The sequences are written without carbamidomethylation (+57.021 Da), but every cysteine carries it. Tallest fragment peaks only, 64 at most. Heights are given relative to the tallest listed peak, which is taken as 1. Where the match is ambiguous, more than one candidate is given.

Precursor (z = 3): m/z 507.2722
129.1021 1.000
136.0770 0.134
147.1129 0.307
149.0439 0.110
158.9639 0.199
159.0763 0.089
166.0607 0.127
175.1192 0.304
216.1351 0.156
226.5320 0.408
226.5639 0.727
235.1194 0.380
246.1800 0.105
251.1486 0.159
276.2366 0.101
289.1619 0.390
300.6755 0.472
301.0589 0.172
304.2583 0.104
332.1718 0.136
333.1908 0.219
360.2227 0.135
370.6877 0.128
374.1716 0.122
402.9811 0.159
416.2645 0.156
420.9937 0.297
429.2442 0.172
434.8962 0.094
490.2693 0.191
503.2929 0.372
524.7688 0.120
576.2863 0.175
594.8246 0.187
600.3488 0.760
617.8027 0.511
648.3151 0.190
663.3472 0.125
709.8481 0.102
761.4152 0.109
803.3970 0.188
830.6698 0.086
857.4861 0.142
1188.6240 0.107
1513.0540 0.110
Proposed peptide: PPHPFESKPSVAAR 98%
Mods: none
Formula: C69H106N20O19
Calculated mass: 1518.7943 Da
Precursor error: +0.3 ppm
Share of listed intensity explained: 28%
Neutral mass: 1518.795 Da
Residues the ladder does not order: P4-F5, E6-K8, V11-A13
What each peak is: 175.1192 is y1 | 416.2645 is y4 | 503.2929 is y5 | 600.3488 is y6 | 300.6755 is y6++ | 1188.6240 is y11 | 594.8246 is y11++ | 663.3472 is y12++ | 332.1718 is b3 | 576.2863 is b5 | 374.1716 is int(PFE)

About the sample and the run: Sample origin: Fomitopsis pinicola. Digested with trypsin. Instrument used: Orbitrap Exploris 480.